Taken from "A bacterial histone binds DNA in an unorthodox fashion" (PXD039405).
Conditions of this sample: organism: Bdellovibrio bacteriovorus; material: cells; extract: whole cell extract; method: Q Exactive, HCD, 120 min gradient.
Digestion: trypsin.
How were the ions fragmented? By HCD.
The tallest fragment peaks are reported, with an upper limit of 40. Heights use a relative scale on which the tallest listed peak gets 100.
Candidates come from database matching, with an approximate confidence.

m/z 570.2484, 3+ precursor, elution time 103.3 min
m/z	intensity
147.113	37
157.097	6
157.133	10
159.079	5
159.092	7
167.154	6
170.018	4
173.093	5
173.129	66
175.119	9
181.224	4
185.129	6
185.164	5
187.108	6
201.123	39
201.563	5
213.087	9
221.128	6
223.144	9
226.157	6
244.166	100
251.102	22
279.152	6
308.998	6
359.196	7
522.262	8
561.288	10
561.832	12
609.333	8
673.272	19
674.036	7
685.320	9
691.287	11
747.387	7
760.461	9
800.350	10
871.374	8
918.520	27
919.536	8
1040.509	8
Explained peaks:
- 147.113: y1
- 226.157: y2-H2O
- 244.166: y2
- 359.196: y3
- 522.262: y4
- 673.272: b6-H2O
- 685.320: y5
- 691.287: b6
- 800.350: y6
- 871.374: y7
Sequence: SMHTFSFADYYDPK
Confidence: 0.99
Modifications: none; Elemental formula: C79H105N17O24S; Theoretical neutral mass: 1707.7239 Da; Mass error: -0.3 ppm; Cleavages seen: 8 of 13; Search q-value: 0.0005; Protein match: Quercetin 2,3-dioxygenase (B9G79_03240, A0A1Z3N5B5); Location: 21-34; Order not fixed by the main ion series: S1-S6